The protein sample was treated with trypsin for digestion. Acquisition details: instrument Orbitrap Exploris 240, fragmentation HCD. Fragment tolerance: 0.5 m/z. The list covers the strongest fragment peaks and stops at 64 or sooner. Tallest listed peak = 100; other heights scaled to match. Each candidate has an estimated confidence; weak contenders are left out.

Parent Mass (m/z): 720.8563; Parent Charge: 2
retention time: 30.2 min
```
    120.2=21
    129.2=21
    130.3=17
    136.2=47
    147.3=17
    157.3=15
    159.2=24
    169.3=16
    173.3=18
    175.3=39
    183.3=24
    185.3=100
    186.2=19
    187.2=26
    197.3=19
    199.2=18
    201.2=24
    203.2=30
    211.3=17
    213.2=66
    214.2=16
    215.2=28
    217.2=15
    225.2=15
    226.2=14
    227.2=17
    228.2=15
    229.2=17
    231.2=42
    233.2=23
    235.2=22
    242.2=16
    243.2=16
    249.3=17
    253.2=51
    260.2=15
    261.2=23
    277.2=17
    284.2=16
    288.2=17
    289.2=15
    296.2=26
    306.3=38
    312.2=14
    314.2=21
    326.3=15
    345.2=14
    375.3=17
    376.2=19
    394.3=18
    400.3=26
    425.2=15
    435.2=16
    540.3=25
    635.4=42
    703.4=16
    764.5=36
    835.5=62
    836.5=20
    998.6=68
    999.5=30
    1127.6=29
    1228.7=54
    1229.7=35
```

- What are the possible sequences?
  VLTEYAESIEMR - confident, 99%

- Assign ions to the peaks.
  136.2: imm Y
157.3: y(1)-H2O
175.3: y(1)
185.3: a(2)
213.2: b(2)
288.2: y(2)-H2O
296.2: b(3)-H2O
306.3: y(2)
314.2: b(3)
425.2: b(4)-H2O
435.2: y(3)
635.4: y(5)
764.5: y(6)
835.5: y(7)
836.5: y(7) isotope
998.6: y(8)
999.5: y(8) isotope
1127.6: y(9)
1228.7: y(10)
1229.7: y(10) isotope

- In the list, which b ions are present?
  b2 and b3.

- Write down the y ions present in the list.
  y1, y2, y3, y5, y6, y7, y8, y9 and y10.

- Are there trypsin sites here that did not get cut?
  Zero.

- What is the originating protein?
  Transcription initiation factor TFIID subunit 1 isoform X1 (551309, A0A7M7R7F4), residues 366 to 377.